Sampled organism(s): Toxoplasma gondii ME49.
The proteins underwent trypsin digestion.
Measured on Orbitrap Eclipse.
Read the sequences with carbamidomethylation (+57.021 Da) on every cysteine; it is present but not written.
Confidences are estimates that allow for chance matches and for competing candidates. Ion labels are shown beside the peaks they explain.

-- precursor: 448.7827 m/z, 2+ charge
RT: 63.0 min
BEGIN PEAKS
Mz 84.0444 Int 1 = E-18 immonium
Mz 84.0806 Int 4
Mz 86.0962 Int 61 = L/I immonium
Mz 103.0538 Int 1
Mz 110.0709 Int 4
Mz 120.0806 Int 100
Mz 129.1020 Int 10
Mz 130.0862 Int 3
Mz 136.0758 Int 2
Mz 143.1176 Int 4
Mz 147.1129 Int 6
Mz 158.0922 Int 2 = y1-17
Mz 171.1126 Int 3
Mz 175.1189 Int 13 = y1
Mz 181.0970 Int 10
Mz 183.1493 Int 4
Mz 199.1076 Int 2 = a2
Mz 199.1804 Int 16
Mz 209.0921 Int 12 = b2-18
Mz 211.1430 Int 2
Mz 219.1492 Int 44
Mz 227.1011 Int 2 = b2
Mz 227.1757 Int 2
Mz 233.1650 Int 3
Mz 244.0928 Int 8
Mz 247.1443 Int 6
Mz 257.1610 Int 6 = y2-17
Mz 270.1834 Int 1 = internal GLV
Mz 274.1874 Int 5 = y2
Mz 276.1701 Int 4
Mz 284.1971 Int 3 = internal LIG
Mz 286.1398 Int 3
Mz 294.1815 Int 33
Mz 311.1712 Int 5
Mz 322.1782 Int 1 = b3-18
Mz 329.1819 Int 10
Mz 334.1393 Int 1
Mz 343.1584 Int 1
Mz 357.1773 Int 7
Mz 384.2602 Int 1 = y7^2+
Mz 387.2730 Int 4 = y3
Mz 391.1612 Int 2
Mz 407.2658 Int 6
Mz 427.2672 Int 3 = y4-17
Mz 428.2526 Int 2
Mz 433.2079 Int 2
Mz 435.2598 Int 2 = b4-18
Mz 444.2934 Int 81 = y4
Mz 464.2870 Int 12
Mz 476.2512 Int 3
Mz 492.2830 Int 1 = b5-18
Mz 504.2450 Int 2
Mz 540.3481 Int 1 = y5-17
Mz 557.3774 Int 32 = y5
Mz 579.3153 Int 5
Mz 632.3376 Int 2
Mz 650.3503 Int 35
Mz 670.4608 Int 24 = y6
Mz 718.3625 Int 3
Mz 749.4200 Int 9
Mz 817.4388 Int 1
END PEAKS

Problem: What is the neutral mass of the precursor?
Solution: 895.551 Da, calculated as (m/z − 1.00728) × 2.

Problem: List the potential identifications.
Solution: EPLIGLVR
P(correct): 99%
Could also be: none

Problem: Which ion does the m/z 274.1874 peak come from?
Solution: The peak at m/z 274.1874 comes from y2, that is, the last 2 residues (VR), charge 1+.

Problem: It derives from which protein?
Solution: Importin-beta N-terminal domain-containing protein (TGME49_222380, A0A125YMQ9), residues 793 to 800.